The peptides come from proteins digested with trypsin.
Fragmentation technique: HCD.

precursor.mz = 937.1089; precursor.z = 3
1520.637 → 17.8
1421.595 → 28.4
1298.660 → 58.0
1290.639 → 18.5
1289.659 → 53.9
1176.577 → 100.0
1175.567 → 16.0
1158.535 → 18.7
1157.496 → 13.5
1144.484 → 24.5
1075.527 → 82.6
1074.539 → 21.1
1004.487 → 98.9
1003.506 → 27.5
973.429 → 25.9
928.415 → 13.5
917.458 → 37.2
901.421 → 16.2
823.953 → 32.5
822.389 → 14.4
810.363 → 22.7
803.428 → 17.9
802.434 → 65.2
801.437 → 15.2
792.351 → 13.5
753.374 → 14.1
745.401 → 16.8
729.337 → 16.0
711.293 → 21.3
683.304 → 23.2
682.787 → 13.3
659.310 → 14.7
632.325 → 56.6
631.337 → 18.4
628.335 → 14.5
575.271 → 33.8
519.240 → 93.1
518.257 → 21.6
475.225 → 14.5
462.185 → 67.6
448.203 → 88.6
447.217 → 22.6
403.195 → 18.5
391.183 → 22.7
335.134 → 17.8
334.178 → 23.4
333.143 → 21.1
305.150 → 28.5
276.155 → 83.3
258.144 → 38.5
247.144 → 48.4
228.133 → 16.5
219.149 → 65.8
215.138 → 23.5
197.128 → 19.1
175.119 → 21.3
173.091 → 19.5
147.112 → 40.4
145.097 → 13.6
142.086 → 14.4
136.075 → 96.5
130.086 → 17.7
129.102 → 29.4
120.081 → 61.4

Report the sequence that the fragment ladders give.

Neutral mass 2808.305 Da (precursor m/z 937.1089, 3+).

We read the y series from the C-terminus, starting from water plus a proton (19.018):
y1 147.112: +128.094 = K
y2 276.155: +129.043 = E
y3 391.183: +115.028 = maybe D
y4 448.203: +57.020 = G
y5 519.240: +71.037 = A
y6 632.325: +113.085 = L/I
y7 745.401: +113.076 = L/I
y8 802.434: +57.033 = G
y9 917.458: +115.024 = D
y10 1004.487: +87.029 = S
y11 1075.527: +71.040 = A
y12 1176.577: +101.050 = T
y13 1289.659: +113.082 = L/I
Intact peptide (MH+) less the final y ion: 1519.65 = unidentified residues

From the N-terminus, the b series, with one proton (1.007) as its origin:
b2 247.144: +246.137 = perhaps F + V (order unknown)
b3 334.178: +87.034 = S
b 810.363: +476.185 = unidentified residues
b 973.429: +163.066 = Y
b 1144.484: +171.055 = perhaps G + N (order unknown)
b 1421.595: +277.111 = perhaps N + Y (order unknown)

Across the two ladders, b 1421.595 to the complement of y 1289.659: 99.07 = V

Result: <gap 246.137>S<gap 476.185>Y<gap 171.055><gap 277.111>VLTASDGLLAG<gap 115.028>EK, incomplete where a mass is shown. L = Leu or Ile.

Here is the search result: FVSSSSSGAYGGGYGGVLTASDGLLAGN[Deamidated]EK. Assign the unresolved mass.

FV accounts for the 246.137 gap (calc. 246.137).
SSSSGA accounts for the 476.185 gap (calc. 476.187).
GGG accounts for the 171.055 gap (calc. 171.064).
YGG accounts for the 277.111 gap (calc. 277.106).
N[Deamidated] accounts for the 115.028 gap (calc. 115.027).
Whole peptide: calculated 2808.309 Da, measured 2808.305.

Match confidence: confident
Peak identities: 147.112 is y_1; 276.155 is y_2; 391.183 is y_3; 448.203 is y_4; 519.240 is y_5; 632.325 is y_6; 745.401 is y_7; 802.434 is y_8; 917.458 is y_9; 1004.487 is y_10; 1075.527 is y_11; 1176.577 is y_12; 1289.659 is y_13; 247.144 is b_2; 334.178 is b_3; 810.363 is b_9; 973.429 is b_10; 1144.484 is b_13; 1421.595 is b_16; 129.102 is y_1-H2O; 130.086 is y_1-NH3; 258.144 is y_2-H2O; 403.195 is b_4-H2O; 792.351 is b_9-H2O; 219.149 is a_2; 145.097 is int(TA-CO); 173.091 is int(TA); 197.128 is int(LT-H2O); 215.138 is int(LT); 335.134 is int(YGGG); 120.081 is F immonium; 136.075 is Y immonium